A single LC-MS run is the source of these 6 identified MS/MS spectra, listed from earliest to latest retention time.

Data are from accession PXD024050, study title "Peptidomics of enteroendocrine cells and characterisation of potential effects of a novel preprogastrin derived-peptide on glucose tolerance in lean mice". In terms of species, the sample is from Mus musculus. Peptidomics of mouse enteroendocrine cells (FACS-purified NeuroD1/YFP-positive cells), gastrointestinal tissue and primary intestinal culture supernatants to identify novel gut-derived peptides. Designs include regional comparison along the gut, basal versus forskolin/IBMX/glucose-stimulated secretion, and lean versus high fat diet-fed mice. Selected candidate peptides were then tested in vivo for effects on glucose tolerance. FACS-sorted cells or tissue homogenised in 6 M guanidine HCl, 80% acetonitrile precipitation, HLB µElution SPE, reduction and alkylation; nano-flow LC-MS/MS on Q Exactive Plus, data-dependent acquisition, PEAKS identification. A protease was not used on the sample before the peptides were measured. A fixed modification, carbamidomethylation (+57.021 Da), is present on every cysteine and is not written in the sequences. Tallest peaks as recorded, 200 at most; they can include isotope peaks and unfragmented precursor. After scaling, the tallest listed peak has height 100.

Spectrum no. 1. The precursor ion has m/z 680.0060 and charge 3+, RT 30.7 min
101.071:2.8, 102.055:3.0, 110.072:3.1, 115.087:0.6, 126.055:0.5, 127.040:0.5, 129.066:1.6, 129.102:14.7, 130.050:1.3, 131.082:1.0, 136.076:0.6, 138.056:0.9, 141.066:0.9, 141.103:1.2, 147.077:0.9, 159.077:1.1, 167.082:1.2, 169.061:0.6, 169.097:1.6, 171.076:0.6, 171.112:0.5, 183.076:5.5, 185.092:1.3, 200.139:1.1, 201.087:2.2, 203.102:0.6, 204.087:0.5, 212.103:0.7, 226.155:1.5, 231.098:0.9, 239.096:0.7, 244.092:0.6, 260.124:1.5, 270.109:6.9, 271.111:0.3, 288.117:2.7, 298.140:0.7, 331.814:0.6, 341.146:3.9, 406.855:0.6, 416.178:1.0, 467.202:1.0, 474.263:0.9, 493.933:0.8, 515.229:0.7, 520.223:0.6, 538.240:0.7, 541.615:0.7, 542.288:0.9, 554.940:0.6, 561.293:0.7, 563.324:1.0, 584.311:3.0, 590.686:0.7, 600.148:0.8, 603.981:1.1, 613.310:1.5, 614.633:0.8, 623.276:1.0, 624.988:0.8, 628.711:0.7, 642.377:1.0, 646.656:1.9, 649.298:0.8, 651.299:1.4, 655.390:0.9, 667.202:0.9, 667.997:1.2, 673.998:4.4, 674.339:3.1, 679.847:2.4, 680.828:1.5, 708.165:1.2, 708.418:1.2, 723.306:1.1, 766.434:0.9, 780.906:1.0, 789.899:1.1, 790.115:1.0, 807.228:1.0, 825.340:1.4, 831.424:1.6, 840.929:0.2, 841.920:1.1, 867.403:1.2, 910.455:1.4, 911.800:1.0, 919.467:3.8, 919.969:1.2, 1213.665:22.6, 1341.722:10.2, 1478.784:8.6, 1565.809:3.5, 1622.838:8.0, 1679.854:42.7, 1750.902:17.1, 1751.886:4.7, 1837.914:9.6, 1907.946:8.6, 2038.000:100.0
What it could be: {"(ac)-SASAGGSHQPSQSRAIPTRT": "90%"}
PTMs: acetylation on the N-terminus
Intensity explained: 76%
Assigned peaks: 101.07 [imm(Q)], 102.06 [a1], 110.07 [imm(H)], 129.07 [int AG], 130.05 [b1], 131.08 [int AS-CO], 141.07 [int AS-H2O], 159.08 [int AS], 167.08 [int PS-H2O], 183.08 [b2-H2O], 185.09 [int PS], 201.09 [b2], 260.12 [a3], 270.11 [b3-H2O], 271.11 [b3-H2O M+1], 288.12 [b3], 341.15 [b4-H2O], 416.18 [b5], 474.26 [y4], 613.31 [y18^3], 674.00 [parent-H2O^3], 825.34 [b9], 831.42 [y16-H2O^2], 910.46 [y18-H2O^2], 919.47 [y18^2], 919.97 [y18^2 M+1], 1213.67 [y11], 1341.72 [y12], 1478.78 [y13], 1565.81 [y14], 1622.84 [y15], 1679.85 [y16], 1750.90 [y17], 1837.91 [y18], 2038.00 [parent]

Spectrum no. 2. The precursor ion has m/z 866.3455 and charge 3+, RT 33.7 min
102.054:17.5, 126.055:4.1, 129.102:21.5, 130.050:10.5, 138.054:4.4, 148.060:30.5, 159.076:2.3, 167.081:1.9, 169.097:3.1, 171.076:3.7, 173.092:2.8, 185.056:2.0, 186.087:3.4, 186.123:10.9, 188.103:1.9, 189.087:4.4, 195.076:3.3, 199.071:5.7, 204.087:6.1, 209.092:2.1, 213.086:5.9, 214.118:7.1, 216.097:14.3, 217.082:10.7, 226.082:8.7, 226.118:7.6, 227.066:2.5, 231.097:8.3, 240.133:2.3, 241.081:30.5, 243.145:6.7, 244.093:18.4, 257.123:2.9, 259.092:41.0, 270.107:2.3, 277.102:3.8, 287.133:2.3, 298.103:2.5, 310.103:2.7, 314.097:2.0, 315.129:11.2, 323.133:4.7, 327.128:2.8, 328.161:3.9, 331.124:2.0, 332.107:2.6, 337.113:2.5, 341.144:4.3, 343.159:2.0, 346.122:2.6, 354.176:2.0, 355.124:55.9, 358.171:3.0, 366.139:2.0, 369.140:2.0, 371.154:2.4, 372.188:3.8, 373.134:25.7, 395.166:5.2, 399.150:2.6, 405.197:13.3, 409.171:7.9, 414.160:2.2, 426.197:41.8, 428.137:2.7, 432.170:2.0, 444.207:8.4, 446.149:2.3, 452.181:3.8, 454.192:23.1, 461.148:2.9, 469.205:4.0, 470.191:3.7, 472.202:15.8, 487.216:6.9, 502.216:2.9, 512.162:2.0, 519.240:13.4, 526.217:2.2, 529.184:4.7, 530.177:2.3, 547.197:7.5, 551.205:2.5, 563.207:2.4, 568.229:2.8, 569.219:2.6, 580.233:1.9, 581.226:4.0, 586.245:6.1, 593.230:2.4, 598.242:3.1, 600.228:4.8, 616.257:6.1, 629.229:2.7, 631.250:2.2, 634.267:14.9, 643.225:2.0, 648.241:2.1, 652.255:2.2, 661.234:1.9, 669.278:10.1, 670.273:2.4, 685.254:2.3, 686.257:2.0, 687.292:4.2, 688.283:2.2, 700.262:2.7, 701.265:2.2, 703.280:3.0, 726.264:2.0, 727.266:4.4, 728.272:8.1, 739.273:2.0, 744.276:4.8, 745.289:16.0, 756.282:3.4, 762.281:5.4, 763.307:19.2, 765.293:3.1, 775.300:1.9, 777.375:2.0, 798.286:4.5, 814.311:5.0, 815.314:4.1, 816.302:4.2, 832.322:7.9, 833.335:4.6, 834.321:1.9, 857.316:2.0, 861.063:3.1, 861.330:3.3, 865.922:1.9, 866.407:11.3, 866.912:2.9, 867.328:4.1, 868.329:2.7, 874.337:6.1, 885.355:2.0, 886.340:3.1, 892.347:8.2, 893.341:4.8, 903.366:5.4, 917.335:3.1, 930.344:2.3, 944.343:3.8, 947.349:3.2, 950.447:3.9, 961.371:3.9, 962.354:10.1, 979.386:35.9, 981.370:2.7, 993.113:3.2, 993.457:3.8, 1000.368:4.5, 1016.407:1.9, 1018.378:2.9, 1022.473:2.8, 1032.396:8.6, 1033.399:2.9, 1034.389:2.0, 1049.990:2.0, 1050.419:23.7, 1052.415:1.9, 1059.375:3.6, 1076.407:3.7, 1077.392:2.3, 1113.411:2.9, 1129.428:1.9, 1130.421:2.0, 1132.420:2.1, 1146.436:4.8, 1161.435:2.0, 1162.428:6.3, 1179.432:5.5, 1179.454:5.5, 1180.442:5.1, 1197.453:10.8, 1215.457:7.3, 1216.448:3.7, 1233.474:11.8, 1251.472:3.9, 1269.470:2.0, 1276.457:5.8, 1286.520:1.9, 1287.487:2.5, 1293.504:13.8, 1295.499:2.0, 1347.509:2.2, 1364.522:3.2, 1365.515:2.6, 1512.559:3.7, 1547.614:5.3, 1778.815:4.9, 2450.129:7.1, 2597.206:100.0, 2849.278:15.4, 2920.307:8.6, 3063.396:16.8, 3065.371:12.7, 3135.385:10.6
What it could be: {"EENVNTDDTNTANEASEEDNKEE": "99%"}
PTMs: none
Intensity explained: 50%
Assigned peaks: 102.05 [a1], 130.05 [y1-H2O], 148.06 [y1], 159.08 [int AS], 173.09 [int TA], 186.09 [int AN], 186.12 [int NV-CO], 188.10 [int NT-CO], 189.09 [int TD-CO], 199.07 [int TD-H2O], 214.12 [int NV], 216.10 [int NT], 217.08 [int TD], 226.08 [int EN-H2O], 231.10 [a2], 241.08 [b2-H2O], 243.15 [int NK], 244.09 [int EN], 259.09 [b2], 277.10 [y2], 287.13 [int NTA], 314.10 [int TDD-H2O], 315.13 [int ANE], 328.16 [int NVN], 331.12 [int NTD], 332.11 [int TDD], 343.16 [int ENV], 346.12 [int SEE], 354.18 [int NKE-H2O], 355.12 [b3-H2O], 358.17 [int DNK], 372.19 [int NKE], 373.13 [b3], 405.20 [y3], 432.17 [int DTNT], 444.21 [a4], 446.15 [int NTDD], 454.19 [b4-H2O], 461.15 [int SEED], 472.20 [b4], 487.22 [int EDNK], 502.22 [y4-NH3], 519.24 [y4], 568.23 [b5-H2O], 569.22 [b5-NH3], 581.23 [y10-H2O^2], 586.25 [b5], 616.26 [y5-H2O], 634.27 [y5], 669.28 [b6-H2O], 670.27 [b6-NH3], 687.29 [b6], 763.31 [y6], 832.32 [y15-NH3^2], 874.34 [y7-H2O], 892.35 [y7], 947.35 [y17-NH3^2], 961.37 [y8-H2O], 962.35 [y8-NH3], 979.39 [y8], 1050.42 [y9], 1162.43 [y10-NH3], 1179.45 [y10], 1233.47 [b11], 1286.52 [b12-H2O], 1287.49 [b12-NH3], 1293.50 [y11], 1347.51 [y12-NH3], 1547.61 [b14]

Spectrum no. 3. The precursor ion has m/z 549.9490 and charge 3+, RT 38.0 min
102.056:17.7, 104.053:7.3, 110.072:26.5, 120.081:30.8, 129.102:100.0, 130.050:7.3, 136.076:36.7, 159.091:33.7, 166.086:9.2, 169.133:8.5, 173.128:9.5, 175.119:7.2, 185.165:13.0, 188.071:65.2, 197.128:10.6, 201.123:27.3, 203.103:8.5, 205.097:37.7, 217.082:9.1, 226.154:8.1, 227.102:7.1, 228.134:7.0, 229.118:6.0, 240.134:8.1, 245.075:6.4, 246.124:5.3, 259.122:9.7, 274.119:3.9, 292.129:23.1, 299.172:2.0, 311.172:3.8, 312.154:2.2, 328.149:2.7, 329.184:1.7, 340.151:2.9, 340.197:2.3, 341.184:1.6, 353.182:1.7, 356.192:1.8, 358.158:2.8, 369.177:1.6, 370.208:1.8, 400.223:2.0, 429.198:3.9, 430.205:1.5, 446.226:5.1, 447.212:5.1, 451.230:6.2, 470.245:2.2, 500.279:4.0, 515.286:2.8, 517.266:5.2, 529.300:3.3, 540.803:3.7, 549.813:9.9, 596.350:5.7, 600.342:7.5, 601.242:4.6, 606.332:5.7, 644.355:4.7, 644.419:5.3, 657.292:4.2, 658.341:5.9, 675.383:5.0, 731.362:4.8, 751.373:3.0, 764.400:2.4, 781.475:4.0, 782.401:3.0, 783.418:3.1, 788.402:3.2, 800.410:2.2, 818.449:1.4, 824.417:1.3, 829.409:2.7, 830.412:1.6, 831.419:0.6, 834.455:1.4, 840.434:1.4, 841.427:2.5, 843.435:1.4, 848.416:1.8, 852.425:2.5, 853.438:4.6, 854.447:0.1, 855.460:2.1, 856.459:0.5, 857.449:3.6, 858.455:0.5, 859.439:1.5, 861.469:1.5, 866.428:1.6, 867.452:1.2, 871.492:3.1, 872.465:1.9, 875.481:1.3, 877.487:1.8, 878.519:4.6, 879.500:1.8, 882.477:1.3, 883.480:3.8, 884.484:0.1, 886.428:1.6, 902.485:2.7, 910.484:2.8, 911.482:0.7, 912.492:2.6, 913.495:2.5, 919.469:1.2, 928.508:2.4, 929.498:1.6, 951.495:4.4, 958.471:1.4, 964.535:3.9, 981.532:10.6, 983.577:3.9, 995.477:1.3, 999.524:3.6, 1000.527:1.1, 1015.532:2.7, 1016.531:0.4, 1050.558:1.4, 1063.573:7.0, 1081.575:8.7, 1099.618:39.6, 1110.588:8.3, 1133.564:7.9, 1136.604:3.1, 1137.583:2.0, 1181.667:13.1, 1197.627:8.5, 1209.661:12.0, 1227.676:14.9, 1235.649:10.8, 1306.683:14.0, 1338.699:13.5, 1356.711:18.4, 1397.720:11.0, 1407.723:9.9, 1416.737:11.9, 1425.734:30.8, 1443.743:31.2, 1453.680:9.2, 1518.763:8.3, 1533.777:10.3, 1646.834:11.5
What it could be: {"EDIARKSKAEVESW": "99%"}
PTMs: none
Intensity explained: 28%
Assigned peaks: 102.06 [a1], 159.09 [imm(W)], 205.10 [y1], 217.08 [a2], 245.08 [b2], 274.12 [y2-H2O], 292.13 [y2], 311.17 [int KAE-H2O], 329.18 [int KAE], 340.15 [b3-H2O], 358.16 [b3], 429.20 [b4], 430.21 [b4 M+1], 500.28 [b9^2], 751.37 [y13-NH3^2], 782.40 [b7-H2O], 800.41 [b7], 824.42 [parent^2], 848.42 [y7], 928.51 [b8], 981.53 [b9-H2O], 1110.59 [b10-H2O], 1209.66 [b11-H2O], 1227.68 [b11], 1338.70 [b12-H2O], 1356.71 [b12], 1425.73 [b13-H2O], 1443.74 [b13], 1518.76 [y13]

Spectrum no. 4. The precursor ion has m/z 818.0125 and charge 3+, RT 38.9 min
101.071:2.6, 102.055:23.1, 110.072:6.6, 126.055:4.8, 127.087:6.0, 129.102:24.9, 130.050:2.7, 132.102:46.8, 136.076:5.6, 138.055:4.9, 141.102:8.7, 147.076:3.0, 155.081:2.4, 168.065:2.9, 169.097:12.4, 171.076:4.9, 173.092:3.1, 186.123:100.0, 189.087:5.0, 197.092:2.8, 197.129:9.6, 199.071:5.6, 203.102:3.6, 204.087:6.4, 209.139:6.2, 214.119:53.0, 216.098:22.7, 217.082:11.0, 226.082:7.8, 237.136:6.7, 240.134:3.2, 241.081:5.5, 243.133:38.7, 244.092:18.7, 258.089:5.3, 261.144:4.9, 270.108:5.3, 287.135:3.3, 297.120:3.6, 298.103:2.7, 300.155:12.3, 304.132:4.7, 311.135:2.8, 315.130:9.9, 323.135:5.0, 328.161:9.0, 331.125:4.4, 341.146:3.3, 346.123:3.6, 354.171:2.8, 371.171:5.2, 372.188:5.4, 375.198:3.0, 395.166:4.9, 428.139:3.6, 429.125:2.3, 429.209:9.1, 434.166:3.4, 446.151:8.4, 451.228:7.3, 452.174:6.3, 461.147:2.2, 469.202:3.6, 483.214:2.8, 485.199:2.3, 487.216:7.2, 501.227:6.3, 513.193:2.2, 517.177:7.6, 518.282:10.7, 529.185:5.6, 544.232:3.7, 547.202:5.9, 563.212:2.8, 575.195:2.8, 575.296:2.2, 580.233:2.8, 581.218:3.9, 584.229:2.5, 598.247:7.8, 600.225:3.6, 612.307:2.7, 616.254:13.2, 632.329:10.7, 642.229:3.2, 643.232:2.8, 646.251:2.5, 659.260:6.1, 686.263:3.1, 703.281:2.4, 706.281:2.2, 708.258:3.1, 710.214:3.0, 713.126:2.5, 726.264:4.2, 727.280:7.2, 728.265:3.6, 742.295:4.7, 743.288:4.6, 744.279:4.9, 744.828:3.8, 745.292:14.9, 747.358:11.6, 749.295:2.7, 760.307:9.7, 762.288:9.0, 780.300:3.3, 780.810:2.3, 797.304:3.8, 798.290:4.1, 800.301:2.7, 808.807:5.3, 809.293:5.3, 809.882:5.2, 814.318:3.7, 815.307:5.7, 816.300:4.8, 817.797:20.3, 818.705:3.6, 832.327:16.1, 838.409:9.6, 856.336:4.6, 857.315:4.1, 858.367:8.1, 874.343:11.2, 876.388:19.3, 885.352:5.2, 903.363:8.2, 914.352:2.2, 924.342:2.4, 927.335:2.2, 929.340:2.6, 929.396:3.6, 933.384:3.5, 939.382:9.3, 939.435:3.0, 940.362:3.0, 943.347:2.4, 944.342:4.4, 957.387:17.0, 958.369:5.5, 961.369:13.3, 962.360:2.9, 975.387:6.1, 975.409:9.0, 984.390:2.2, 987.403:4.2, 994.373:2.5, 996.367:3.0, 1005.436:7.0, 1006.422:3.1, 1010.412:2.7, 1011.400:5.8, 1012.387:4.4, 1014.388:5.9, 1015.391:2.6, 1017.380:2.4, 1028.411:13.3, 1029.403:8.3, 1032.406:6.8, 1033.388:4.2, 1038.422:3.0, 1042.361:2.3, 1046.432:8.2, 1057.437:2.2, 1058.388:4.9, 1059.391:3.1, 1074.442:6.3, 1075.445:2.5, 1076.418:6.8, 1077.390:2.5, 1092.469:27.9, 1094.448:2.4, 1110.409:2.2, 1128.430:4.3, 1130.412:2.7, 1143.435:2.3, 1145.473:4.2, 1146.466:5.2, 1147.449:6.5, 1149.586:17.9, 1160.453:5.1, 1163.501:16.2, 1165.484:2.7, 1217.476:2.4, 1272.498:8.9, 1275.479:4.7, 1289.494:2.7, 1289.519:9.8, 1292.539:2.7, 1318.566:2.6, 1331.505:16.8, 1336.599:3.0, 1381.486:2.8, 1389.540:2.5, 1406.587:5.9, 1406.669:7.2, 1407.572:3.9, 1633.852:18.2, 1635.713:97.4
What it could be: {"NVNTDDTNTANEASEEDNKEEL": "99%"}
PTMs: none
Intensity explained: 45%
Assigned peaks: 102.06 [imm(E)], 132.10 [y1], 155.08 [int TA-H2O], 173.09 [int TA], 186.12 [a2], 189.09 [int TD-CO], 197.09 [b2-NH3], 199.07 [int TD-H2O], 214.12 [b2], 216.10 [int NT], 217.08 [int TD], 226.08 [int NE-H2O], 243.13 [y2-H2O], 244.09 [int NE], 261.14 [y2], 287.14 [int NTA], 297.12 [int ANE-H2O], 311.14 [b3-NH3], 315.13 [int ANE], 328.16 [b3], 331.13 [int NTD], 346.12 [int SEE], 372.19 [int NKE], 429.21 [b4], 446.15 [int NTDD], 461.15 [int SEED], 487.22 [int EDNK], 501.23 [int NKEE], 518.28 [y4], 544.23 [b5], 632.33 [y5], 642.23 [b6-NH3], 659.26 [b6], 742.30 [b7-H2O], 743.29 [b7-NH3], 747.36 [y6], 760.31 [b7], 856.34 [b8-H2O], 857.32 [b8-NH3], 874.34 [b8], 876.39 [y7], 957.39 [b9-H2O], 958.37 [b9-NH3], 975.41 [b9], 1005.44 [y8], 1028.41 [b10-H2O], 1046.43 [b10], 1074.44 [y9-H2O], 1075.45 [y9-H2O M+1], 1092.47 [y9], 1146.47 [y10-NH3], 1163.50 [y10], 1272.50 [b12-NH3], 1289.52 [b12], 1292.54 [y11], 1406.59 [y12]

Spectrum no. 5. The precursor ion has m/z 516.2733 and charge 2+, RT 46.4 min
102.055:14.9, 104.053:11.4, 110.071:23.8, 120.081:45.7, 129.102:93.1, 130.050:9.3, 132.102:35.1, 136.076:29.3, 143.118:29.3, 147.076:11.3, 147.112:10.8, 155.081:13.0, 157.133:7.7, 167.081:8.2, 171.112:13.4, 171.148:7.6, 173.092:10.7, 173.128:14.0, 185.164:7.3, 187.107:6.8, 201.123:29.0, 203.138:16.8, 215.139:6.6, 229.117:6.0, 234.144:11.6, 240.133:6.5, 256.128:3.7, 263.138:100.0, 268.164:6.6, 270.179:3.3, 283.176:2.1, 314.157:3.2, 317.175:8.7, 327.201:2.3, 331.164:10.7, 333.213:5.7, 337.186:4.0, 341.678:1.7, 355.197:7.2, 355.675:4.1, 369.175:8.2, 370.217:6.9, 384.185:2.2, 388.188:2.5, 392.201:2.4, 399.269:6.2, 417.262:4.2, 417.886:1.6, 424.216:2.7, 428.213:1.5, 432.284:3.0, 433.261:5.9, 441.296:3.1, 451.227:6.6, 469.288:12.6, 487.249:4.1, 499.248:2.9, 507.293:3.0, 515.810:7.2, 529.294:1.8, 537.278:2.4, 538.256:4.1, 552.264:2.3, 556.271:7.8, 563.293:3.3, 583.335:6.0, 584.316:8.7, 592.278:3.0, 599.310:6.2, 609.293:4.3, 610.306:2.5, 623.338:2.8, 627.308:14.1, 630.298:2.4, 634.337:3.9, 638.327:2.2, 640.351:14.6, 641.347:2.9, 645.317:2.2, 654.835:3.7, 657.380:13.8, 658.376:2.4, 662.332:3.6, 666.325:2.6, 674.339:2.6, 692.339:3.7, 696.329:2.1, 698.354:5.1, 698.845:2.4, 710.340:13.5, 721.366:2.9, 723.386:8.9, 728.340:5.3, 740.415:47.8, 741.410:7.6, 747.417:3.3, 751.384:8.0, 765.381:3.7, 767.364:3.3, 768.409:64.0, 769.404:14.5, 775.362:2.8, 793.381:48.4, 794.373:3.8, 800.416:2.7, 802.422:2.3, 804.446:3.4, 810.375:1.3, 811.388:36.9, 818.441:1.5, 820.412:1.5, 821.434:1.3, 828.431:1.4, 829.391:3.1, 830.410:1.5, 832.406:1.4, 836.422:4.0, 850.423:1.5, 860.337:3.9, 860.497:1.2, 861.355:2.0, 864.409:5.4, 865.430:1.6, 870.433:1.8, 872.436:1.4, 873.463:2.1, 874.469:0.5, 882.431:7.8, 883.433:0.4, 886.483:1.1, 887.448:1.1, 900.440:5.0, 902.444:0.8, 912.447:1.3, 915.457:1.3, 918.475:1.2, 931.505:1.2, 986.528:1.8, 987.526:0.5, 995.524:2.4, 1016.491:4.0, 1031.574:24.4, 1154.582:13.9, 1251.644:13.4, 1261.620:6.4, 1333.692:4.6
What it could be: {"PGLSSGGATTAL": "99%"}
PTMs: none
Intensity explained: 15%
Assigned peaks: 132.10 [y1], 155.08 [b2], 203.14 [y2], 268.16 [b3], 327.20 [a4], 337.19 [b4-H2O], 355.20 [b4], 424.22 [b5-H2O], 499.25 [b6], 538.26 [b7-H2O], 556.27 [b7], 599.31 [a8], 609.29 [b8-H2O], 627.31 [b8], 710.34 [b9-H2O], 811.39 [b10-H2O], 882.43 [b11-H2O], 883.43 [b11-H2O M+1], 900.44 [b11]

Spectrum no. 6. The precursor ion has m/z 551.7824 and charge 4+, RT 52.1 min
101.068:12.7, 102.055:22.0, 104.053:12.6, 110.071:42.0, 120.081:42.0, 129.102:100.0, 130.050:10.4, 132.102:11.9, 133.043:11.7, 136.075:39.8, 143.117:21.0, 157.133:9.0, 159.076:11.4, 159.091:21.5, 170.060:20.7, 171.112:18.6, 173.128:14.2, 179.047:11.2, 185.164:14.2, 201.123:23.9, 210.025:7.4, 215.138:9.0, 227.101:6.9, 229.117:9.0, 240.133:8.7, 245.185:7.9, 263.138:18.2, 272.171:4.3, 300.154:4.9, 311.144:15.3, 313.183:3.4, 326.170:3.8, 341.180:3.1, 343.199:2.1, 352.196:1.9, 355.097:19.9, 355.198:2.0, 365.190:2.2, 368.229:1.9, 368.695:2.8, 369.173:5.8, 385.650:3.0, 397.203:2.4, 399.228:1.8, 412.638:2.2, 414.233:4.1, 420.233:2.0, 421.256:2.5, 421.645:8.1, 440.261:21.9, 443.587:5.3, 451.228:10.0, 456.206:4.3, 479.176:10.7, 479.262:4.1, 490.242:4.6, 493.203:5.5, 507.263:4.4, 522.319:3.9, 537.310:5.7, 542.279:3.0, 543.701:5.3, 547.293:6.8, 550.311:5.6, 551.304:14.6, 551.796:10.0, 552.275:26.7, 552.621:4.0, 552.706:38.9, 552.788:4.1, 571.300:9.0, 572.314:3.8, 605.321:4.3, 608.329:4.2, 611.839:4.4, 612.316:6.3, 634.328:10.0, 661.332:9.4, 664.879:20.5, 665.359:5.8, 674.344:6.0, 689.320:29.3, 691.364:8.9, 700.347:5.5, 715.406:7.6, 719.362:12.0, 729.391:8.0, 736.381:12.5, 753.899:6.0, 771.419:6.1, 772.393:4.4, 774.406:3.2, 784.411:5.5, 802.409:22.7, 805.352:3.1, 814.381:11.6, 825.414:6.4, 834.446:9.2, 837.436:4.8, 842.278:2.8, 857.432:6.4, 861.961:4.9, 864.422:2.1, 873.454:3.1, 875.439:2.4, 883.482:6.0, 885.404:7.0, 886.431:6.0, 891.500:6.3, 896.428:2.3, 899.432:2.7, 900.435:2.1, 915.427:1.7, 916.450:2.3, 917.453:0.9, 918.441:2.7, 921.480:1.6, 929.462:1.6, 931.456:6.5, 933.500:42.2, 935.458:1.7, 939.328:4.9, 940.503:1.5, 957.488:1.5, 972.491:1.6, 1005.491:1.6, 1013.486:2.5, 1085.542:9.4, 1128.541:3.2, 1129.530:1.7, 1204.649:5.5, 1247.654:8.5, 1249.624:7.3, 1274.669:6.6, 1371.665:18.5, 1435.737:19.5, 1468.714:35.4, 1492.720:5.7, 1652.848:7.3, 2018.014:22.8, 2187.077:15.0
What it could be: {"WARPPQPSGVDKANEMPAPR": "99%"}
PTMs: none
Intensity explained: 17%
Assigned peaks: 102.06 [imm(E)], 104.05 [imm(M)], 159.09 [imm(W)], 272.17 [y2], 368.70 [b6^2], 440.26 [y4], 490.24 [y14^3], 507.26 [y9^2], 571.30 [y5], 608.33 [b5], 700.35 [y6], 719.36 [b6-NH3], 736.38 [b6], 814.38 [y7], 931.46 [b17^2], 1128.54 [y10], 1371.67 [y13], 1468.71 [y14], 2018.01 [y19]